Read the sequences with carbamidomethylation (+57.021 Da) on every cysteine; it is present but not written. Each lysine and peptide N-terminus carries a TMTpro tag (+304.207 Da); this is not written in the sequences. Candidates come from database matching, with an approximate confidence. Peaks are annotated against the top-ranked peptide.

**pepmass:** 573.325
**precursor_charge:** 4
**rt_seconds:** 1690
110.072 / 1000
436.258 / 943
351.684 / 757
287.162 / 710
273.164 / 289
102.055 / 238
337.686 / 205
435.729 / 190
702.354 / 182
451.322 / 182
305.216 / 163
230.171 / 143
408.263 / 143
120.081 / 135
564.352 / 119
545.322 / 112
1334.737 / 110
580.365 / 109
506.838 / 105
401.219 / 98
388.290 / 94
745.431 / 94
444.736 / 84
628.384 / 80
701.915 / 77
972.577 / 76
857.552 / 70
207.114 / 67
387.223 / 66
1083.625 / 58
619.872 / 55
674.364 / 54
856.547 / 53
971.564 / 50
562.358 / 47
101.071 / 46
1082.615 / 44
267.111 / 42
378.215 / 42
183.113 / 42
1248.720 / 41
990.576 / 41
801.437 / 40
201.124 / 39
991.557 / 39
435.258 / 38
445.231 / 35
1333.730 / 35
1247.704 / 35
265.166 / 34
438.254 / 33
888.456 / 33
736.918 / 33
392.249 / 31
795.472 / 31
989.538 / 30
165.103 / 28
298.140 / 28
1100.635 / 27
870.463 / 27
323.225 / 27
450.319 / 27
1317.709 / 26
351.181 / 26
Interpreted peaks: 101.071 (immonium Q), 102.055 (immonium E), 110.072 (immonium H), 120.081 (immonium F), 267.111 (internal-HE), 287.162 (b2^2), 305.216 (intact tag), 351.684 (b3^2), 401.219 (b4^2), 408.263 (a1), 435.729 (b5-H2O^2), 436.258 (b1), 444.736 (b5^2), 451.322 (y1), 506.838 (y3^2), 545.322 (a2), 562.358 (y2-H2O), 564.352 (y4^2), 580.365 (y2), 619.872 (y5-NH3^2), 628.384 (y5^2), 674.364 (a3), 701.915 (y6^2), 702.354 (b3), 736.918 (y7-NH3^2), 745.431 (y7^2), 801.437 (b4), 888.456 (b5)
Likeliest peptide: MHEVSFQDKEK
Posterior probability: 99%
Close rivals: -
Modified residues: only the fixed ones
Elemental formula: C83[13C]21H167N19[15N]6O29S
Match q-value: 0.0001

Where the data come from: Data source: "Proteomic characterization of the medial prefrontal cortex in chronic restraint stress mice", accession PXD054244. Species of origin: Mus musculus. Chronic restraint stress was used to model depression in mice, and proteins of the medial prefrontal cortex were compared between stressed and control mice by TMT-labelled quantitative proteomics. Differential proteins were analysed for functional enrichment, pointing to synaptic function, autophagy and Wnt2b/beta-catenin signalling. Experimental condition: material: medial prefrontal cortex. Protein cleavage by trypsin. Instrument of acquisition: Orbitrap Fusion Lumos.